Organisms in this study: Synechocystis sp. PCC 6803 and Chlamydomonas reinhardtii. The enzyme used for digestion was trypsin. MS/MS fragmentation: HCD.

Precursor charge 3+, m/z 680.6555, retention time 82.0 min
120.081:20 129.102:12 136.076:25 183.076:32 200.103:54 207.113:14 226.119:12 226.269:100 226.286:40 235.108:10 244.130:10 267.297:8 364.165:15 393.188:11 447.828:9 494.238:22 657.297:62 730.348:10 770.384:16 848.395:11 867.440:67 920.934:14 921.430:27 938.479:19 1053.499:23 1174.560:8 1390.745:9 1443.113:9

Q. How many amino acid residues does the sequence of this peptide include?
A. 17 amino acid residues.

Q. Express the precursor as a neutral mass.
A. The calculation (m/z − 1.00728) × 3 returns 2038.945 Da.

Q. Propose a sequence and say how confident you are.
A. AQFSFYDKDAPIYTMSR
Match probability: 0.99

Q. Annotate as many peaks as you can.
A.
m/z 393.19: y(3)
m/z 494.24: y(4)
m/z 657.30: y(5)
m/z 770.38: y(6)
m/z 867.44: y(7)
m/z 938.48: y(8)
m/z 1053.50: y(9)
m/z 730.35: y(12)^2
m/z 920.93: y(15)^2
m/z 200.10: b(2)
m/z 183.08: b(2)-NH3
m/z 207.11: int. FS-CO
m/z 235.11: int. FS
m/z 244.13: int. DK
m/z 120.08: imm. F
m/z 136.08: imm. Y
m/z 921.43: y(15)^2 13C

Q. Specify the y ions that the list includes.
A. y3, y4, y5, y6, y7, y8, y9, y12 and y15.

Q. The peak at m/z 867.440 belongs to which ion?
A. m/z 867.440 is labelled y(7), which refers to the last 7 residues (PIYTMSR), charge 1+.